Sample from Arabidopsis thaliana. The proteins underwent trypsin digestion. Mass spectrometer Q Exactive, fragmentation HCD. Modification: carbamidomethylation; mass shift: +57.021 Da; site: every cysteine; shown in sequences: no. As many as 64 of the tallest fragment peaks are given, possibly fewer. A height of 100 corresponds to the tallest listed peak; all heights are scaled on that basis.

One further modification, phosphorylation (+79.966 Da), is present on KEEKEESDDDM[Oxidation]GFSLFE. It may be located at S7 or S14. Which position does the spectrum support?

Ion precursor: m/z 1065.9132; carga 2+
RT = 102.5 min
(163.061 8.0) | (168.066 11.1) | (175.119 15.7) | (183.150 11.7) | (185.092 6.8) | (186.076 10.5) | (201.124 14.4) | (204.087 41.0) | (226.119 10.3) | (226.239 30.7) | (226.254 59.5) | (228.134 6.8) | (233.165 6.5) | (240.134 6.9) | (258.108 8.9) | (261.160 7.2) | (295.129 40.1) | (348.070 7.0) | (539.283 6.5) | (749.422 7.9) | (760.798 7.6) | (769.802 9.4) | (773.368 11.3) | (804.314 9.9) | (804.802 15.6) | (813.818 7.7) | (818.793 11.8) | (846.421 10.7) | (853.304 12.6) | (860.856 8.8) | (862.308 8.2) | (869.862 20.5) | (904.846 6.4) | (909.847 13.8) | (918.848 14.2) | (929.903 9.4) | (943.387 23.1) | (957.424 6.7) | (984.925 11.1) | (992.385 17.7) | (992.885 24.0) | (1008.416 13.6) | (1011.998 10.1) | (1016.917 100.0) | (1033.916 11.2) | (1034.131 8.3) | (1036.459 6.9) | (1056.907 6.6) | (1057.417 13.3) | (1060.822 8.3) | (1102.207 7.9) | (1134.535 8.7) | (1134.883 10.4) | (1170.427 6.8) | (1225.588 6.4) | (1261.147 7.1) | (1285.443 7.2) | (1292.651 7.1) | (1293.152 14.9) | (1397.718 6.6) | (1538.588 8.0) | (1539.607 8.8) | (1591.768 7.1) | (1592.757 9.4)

site: S7 | peptide: KEEKEES[Phospho]DDDM[Oxidation]GFSLFE. The observation of b13^2 at 818.793, b9 at 1170.427 and b10 at 1285.443 is consistent with S7 and inconsistent with S14.

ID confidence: 99%
Annotated peaks: 295.13 is y2; 773.37 is b6; 1170.43 is b9; 1285.44 is b10; 818.79 is b13^2; 862.31 is b14^2; 918.85 is b15^2; 992.39 is b16^2; 943.39 is y8-H2O; 240.13 is b2-H2O; 957.42 is b8-H3PO4; 1538.59 is b13-H3PO4; 769.80 is b13-H3PO4^2; 853.30 is b14-H2O^2; 869.86 is b15-H3PO4^2; 909.85 is b15-H2O^2; 1016.92 is precursor-H3PO4^2; 1033.92 is precursor-CH4SO^2; 1056.91 is precursor-H2O^2; 992.89 is b16^2 iso1; 1057.42 is precursor-H2O^2 iso1